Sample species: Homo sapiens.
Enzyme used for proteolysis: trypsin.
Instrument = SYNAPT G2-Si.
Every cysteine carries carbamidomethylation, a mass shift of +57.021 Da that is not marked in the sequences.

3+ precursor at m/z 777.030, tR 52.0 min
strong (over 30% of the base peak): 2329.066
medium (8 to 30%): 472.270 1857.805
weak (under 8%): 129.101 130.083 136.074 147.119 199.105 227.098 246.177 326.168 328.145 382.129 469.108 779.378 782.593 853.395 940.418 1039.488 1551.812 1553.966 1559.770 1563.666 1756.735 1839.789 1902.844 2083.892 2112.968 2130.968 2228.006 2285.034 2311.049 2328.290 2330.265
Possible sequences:
1. LSLSGGGPEFQRCSHFFQM[Oxidation]K, 55%
2. other, 45%
Measured neutral mass: 2328.068 Da
Fragment ions: 853.395 [y(6)]; 940.418 [y(7)]; 129.101 [y(1)-H2O]